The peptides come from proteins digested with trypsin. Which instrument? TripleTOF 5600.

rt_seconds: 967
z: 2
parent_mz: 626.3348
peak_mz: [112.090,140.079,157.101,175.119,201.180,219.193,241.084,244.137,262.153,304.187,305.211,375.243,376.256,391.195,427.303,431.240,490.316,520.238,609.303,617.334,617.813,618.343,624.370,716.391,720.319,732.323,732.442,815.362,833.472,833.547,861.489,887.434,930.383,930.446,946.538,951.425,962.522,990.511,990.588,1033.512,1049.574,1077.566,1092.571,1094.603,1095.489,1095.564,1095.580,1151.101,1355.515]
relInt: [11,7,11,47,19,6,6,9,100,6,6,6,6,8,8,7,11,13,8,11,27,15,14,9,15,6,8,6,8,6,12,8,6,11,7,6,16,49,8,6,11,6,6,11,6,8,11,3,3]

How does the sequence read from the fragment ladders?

Converting the precursor at m/z 626.3348 (2+) to neutral mass gives 1250.655 Da.

y series from the C-terminal end, starting value H2O + H+ (19.018):
y1 175.119: +156.101 = R
y2 262.153: +87.034 = S
y3 391.195: +129.042 = E
y4 520.238: +129.043 = E
y6 720.319: +200.081 = a gap that fits A + E (order open)
From the last y ion to the intact peptide (MH+): 531.34 = a gap that fits A + R, or L/I + N, or Q + V, after taking off the terminal +304.21 (order open)

Series: b; read from: N-terminus; start: a proton (1.007):
b1 376.256: +375.249 = A with the terminal +304.21
b? 732.442: +356.186 = an open gap
b? 861.489: +129.047 = E
b? 1077.566: +216.077 = a gap that fits D + T, or E + S (order open)
Beyond the last b ion, up to the whole peptide (MH+, less water): 156.09 = R

From b 376.256, y 720.319 and the neutral mass: 156.09 = R

That gives (itraq8)-AR[200.081 Da]EESR; these steps do not settle the rest.

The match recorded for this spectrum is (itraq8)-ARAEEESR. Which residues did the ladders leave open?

- AE: calculated 200.080, observed 200.081
Peptide mass: 1250.652 Da (calculated).

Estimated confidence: almost certain, 98%
Identified fragments:
175.119 → y1
244.137 → y2-H2O
262.153 → y2
376.256 → b1
391.195 → y3
431.240 → b5 2+
520.238 → y4
617.334 → p-H2O 2+
617.813 → p-NH3 2+
720.319 → y6
732.442 → b4
861.489 → b5
962.522 → a6
990.511 → b6
1077.566 → b7